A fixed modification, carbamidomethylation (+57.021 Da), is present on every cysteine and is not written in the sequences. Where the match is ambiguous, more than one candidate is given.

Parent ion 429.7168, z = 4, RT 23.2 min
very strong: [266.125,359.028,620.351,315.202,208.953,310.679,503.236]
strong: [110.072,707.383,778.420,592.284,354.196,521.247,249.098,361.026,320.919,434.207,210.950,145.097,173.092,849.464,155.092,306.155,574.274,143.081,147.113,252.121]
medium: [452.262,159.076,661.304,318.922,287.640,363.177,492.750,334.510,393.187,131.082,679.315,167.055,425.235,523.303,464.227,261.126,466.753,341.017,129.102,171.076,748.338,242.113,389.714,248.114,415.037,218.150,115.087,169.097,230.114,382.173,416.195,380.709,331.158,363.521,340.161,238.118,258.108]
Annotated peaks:
H immonium: 110.072
int AA-CO: 115.087
y1-H2O: 129.102
int AS-CO: 131.082
int AA: 143.081
int TA-CO: 145.097
y1: 147.113
int AS: 159.076
int PA: 169.097
int TA: 173.092
y2: 218.150
int ASA: 230.114
b2-H2O: 248.114
b2-NH3: 249.098
b5-H2O++: 252.121
b5++: 261.126
b2: 266.125
b6-H2O++: 287.640
int PAH: 306.155
y6++: 310.679
y3: 315.202
b7-H2O++: 331.158
b7++: 340.161
y7++: 354.196
b3: 363.177
y8-H2O++: 380.709
y8++: 389.714
int SPAH: 393.187
y9++: 425.235
y4: 452.262
y10-H2O++: 466.753
b5-H2O: 503.236
b5: 521.247
y5: 523.303
b6-H2O: 574.274
b6: 592.284
y6: 620.351
b7-H2O: 661.304
b7: 679.315
y7: 707.383
b8-H2O: 748.338
y8: 778.420
y9: 849.464
Proposed peptide: HQPASASSTAASPAHPAK
Reliability: high, 99%
Could also be: nothing close
Molecular formula: C72H114N24O25
Precursor mass error: -0.3 ppm
Intensity explained: 71%
Backbone bonds with an ion: 14 of 17
Protein's organism: Homo sapiens

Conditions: The sample material stems from Homo sapiens. The proteins underwent trypsin digestion. The method of fragmentation was HCD.